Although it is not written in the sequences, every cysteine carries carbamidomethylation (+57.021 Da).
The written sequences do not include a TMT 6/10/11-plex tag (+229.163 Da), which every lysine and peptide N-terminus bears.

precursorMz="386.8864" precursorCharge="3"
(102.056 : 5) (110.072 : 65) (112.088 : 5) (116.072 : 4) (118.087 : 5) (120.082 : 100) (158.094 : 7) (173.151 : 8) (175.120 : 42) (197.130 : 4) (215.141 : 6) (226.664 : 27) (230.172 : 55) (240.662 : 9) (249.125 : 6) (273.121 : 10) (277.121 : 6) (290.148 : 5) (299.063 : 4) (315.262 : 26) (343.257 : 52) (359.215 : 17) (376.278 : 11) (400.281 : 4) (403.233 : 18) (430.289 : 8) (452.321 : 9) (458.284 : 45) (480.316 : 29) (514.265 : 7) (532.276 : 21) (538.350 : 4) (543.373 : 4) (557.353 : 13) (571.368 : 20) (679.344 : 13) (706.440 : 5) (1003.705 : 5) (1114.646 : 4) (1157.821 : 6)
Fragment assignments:
102.06,imm E
110.07,imm H
112.09,imm R-NH3
120.08,imm F
158.09,y1-NH3
175.12,y1
230.17,intact tag
240.66,b2^2
249.13,int FE-CO
273.12,y2-NH3
277.12,int FE
290.15,y2
315.26,a1
343.26,b1
403.23,y3
452.32,a2
480.32,b2
514.27,y4-H2O
532.28,y4
679.34,y5
Peptide matches:
1. IHFEIDR: 0.99
Calculated mass: 1157.6396 Da; Mass error: -1.9 ppm; Bonds covered: 6 of 6; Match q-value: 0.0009; Source protein: NAD-glutamate dehydrogenase (gudB, Q0KBX7); Species: Cupriavidus necator; Precursor neutral mass: 1157.637 Da; Order not shown by the fragments: none

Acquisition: This sample is of Cupriavidus necator H16 origin. Conditions of this sample: strain: H16; material: cells. The enzyme used for digestion was trypsin. Spectrometer: Q Exactive. Fragment peaks have been charge-reduced to 1+ wherever their charge could be determined.